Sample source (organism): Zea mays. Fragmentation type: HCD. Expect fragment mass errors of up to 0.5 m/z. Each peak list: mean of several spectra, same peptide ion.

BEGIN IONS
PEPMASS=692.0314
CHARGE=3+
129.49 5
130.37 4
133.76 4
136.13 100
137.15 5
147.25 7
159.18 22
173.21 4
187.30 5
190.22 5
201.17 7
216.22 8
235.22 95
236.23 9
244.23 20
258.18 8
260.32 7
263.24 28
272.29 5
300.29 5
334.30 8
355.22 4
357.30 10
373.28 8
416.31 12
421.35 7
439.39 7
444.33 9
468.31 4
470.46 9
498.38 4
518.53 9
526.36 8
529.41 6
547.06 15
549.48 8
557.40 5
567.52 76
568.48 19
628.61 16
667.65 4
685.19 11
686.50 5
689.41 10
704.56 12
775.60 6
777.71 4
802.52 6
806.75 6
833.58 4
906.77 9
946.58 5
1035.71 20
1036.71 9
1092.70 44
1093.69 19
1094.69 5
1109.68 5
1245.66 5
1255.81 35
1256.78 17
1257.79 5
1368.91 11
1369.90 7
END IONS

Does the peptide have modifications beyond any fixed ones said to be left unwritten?
No modifications to list.

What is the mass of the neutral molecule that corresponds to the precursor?
The value is 2073.072 Da, the product of (m/z − 1.00728) and 3.

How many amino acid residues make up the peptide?
18 amino acid residues.

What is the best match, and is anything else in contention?
1) YVAEGWLYGPYAHPPILK (near certain)

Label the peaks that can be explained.
147.25 [y1]; 260.32 [y2]; 373.28 [y3]; 187.30 [y3 2+]; 470.46 [y4]; 567.52 [y5]; 704.56 [y6]; 775.60 [y7]; 1035.71 [y9]; 518.53 [y9 2+]; 1092.70 [y10]; 547.06 [y10 2+]; 1255.81 [y11]; 628.61 [y11 2+]; 1368.91 [y12]; 685.19 [y12 2+]; 806.75 [y14 2+]; 906.77 [y16 2+]; 263.24 [b2]; 334.30 [b3]; 549.48 [y5-H2O]; 689.41 [b6-NH3]; 235.22 [a2]; 136.13 [Y immonium]; 159.18 [W immonium]; 568.48 [y5 13C]; 1036.71 [y9 13C]; 1093.69 [y10 13C]; 1256.78 [y11 13C]; 1369.90 [y12 13C]